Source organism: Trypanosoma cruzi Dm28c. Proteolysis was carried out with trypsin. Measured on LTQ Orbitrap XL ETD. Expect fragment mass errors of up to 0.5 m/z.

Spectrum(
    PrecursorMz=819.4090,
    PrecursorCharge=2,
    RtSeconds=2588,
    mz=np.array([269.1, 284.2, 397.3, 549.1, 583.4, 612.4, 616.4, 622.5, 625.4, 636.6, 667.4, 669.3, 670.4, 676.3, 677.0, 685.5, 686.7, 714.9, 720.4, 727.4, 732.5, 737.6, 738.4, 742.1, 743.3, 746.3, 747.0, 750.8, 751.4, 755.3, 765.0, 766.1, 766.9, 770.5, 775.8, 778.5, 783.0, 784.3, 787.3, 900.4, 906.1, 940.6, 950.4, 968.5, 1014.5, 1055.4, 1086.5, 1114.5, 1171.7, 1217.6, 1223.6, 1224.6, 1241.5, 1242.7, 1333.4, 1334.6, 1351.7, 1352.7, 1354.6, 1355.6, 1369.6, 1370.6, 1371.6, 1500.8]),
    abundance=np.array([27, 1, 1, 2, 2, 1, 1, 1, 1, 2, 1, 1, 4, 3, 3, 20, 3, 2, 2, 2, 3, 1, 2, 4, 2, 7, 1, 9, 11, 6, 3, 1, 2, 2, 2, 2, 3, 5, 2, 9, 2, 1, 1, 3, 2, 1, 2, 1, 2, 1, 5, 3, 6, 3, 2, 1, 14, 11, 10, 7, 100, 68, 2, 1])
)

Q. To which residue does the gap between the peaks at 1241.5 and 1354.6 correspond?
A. The gap is 113.1, which matches leucine or isoleucine (L/I), residue mass 113.1.

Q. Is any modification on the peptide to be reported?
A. No, there is none to report.

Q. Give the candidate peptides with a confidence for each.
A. HMPTGTLTESWLHK - 0.99

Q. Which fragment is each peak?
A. b2+ at 269.1 | y3+ at 397.3 | y5+ at 670.4 | y12++ at 685.5 | b7+ at 738.4 | b13++ at 746.3 | y13++ at 750.8 | y7+ at 900.4 | b9+ at 968.5 | y10+ at 1171.7 | b11-H2O+ at 1223.6 | b11+ at 1241.5 | b11+ isotope at 1242.7 | y12-H2O+ at 1351.7 | b12+ at 1354.6 | b12+ isotope at 1355.6 | y12+ at 1369.6 | y12+ isotope at 1370.6

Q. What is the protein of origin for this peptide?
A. Uncharacterized protein (TCDM_06825, V5BFQ6), residues 466 to 479.

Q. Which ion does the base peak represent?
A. Ion y12+ is the peak at m/z 1369.6: the last 12 residues (PTGTLTESWLHK), charge 1+.

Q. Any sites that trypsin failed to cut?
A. Zero.

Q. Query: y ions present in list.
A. y3, y5, y7, y10, y12 and y13.